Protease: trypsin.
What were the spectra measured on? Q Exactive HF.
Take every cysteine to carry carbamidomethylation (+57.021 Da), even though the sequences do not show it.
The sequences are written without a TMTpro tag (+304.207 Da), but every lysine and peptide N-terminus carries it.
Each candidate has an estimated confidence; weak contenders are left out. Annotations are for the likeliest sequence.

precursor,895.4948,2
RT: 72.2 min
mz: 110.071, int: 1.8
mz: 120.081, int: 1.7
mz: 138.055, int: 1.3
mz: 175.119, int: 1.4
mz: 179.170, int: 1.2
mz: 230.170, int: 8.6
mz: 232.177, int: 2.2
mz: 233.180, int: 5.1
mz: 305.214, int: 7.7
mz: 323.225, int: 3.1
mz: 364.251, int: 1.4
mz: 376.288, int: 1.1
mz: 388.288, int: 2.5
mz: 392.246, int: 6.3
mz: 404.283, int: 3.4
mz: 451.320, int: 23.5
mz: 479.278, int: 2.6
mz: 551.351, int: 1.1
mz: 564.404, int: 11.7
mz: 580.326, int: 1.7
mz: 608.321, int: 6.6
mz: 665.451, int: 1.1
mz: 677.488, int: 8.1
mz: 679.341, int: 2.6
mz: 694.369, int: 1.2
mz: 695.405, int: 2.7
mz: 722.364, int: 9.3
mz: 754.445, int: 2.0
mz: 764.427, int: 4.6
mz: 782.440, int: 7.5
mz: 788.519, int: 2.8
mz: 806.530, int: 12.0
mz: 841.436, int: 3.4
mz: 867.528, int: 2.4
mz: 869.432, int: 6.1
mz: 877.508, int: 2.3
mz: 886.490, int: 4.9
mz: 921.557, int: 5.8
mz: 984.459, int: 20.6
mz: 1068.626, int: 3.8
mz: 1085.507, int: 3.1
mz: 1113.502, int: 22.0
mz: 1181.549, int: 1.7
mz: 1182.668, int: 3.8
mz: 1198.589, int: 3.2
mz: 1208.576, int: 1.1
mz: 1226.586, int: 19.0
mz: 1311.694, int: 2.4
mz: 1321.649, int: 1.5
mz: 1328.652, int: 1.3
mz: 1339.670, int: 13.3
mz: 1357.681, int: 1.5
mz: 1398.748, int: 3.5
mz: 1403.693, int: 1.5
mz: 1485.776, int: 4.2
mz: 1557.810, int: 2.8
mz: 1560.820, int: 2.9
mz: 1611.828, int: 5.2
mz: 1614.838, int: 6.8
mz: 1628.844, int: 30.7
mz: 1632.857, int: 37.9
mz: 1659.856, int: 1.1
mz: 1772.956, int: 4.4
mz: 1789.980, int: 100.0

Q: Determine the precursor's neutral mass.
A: The neutral mass is 1788.975 Da, from (m/z − 1.00728) × 2.

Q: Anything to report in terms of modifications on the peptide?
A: No, none to report.

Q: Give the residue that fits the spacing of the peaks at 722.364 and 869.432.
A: Measured gap 147.068 versus residue mass 147.068: a match to phenylalanine (F).

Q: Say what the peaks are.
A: {"120.081": "immonium F", "305.214": "tag ion", "364.251": "a1+", "392.246": "b1+", "451.320": "y1+", "479.278": "b2+", "564.404": "y2+", "580.326": "a3+", "608.321": "b3+", "677.488": "y3+", "694.369": "a4+", "722.364": "b4+", "788.519": "y4-H2O+", "806.530": "y4+", "841.436": "a5+", "869.432": "b5+", "886.490": "precursor-H2O++", "921.557": "y5+", "984.459": "b6+", "1068.626": "y6+", "1085.507": "a7+", "1113.502": "b7+", "1182.668": "y7+", "1198.589": "a8+", "1208.576": "b8-H2O+", "1226.586": "b8+", "1321.649": "b9-H2O+", "1339.670": "b9+", "1398.748": "y9+", "1789.980": "precursor+"}

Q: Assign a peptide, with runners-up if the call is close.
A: SSENFDELLK - 0.99

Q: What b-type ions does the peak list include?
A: b1, b2, b3, b4, b5, b6, b7, b8 and b9.

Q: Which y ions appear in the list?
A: y1, y2, y3, y4, y5, y6, y7 and y9.